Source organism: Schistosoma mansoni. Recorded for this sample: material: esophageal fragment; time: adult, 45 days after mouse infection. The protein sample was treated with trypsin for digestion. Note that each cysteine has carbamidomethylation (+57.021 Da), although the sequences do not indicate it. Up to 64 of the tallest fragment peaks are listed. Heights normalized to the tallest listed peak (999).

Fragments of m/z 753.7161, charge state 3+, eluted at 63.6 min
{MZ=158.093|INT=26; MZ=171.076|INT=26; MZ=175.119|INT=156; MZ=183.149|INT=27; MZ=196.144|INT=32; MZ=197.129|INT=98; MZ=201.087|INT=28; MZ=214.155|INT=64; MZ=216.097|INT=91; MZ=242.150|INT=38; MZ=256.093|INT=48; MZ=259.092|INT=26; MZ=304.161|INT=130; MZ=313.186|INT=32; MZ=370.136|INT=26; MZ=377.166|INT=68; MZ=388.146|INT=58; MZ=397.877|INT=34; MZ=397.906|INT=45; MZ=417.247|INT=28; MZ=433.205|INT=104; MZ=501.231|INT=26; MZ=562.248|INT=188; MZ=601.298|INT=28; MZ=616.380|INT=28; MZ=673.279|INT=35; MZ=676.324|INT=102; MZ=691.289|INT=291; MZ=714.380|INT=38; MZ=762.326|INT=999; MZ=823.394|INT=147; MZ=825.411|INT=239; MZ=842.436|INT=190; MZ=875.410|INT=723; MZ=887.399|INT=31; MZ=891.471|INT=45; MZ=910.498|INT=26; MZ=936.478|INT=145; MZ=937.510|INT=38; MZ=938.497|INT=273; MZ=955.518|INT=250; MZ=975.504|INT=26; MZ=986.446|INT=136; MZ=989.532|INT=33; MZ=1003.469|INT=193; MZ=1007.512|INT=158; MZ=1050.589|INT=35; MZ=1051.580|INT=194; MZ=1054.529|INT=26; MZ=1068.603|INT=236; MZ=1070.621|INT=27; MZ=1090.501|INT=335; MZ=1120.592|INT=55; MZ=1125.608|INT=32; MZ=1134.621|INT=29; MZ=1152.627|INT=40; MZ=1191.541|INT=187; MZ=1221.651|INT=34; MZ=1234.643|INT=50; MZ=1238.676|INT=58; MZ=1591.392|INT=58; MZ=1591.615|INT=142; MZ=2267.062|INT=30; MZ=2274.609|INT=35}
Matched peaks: 175.119 is y1 +R | 304.161 is y2 +E | 433.205 is y3 +E | 562.248 is y4 +E | 691.289 is y5 +E | 762.326 is y6 +A | 875.410 is y7 +L | 1003.469 is y8 +Q | 1090.501 is y9 +S | 1191.541 is y10 +T | 242.150 is b2 +QL | 842.436 is b7 | 955.518 is b8 +L | 1068.603 is b9 +L | 158.093 is y1-17 | 673.279 is y5-18 | 986.446 is y8-17 | 825.411 is b7-17 | 937.510 is b8-18 | 938.497 is b8-17 | 1050.589 is b9-18 | 1051.580 is b9-17 | 1152.627 is b10-17 | 1238.676 is b11-18 | 214.155 is a2 | 201.087 is int(AE) | 216.097 is int(SQ) | 259.092 is int(EE) | 313.186 is int(QLA)
Best candidate: QLTDRIDLLTSQLAEEEER
How sure: fairly confident
Calculated mass: 2258.1390 Da; Backbone bonds with an ion: 13 of 18; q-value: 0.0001; Neutral mass: 2258.126 Da